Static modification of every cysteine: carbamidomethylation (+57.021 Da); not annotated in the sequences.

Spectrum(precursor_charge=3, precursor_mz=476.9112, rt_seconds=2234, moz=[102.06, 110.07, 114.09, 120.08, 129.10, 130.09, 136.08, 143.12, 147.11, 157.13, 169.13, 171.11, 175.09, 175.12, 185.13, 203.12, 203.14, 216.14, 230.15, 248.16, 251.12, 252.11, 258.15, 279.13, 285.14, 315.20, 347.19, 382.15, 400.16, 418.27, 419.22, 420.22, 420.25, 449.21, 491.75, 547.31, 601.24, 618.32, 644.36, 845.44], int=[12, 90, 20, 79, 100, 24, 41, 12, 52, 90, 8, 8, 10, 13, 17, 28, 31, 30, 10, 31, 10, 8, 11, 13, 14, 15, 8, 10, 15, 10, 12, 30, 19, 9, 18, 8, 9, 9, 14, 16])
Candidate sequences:
1. ALDFHNSPEGITK, confident
Modified residues: none
Precursor mass error: +5.1 ppm
Source protein: Collagen type XI alpha 1 chain (COL11A1, A0A5F5PZG0)
Residues: 44-56
Order not shown by the fragments: A1-L2, D3-F4, N6-S7, G10-I11
Peak labels: 147.11 [y1], 248.16 [y2], 418.27 [y4], 547.31 [y5], 644.36 [y6], 845.44 [y8], 491.75 [y9++], 185.13 [b2], 129.10 [y1-H2O], 130.09 [y1-NH3], 230.15 [y2-H2O], 157.13 [a2], 143.12 [internal GI-CO], 171.11 [internal GI], 252.11 [internal HN], 285.14 [internal FH], 400.16 [internal DFH], 102.06 [imm(E)], 110.07 [imm(H)], 120.08 [imm(F)]

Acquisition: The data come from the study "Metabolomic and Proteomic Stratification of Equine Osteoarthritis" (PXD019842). The sample was taken from Equus caballus. Synovial fluid from horses with varying osteoarthritis severity was analysed by label-free proteomics, both native and after ProteoMiner depletion. The study aims to find protein markers that stratify osteoarthritis severity. Recorded for this sample: material: synovial fluid; extract: ProteoMiner depleted. enzyme=trypsin. Measurements were performed with Q Exactive as the instrument.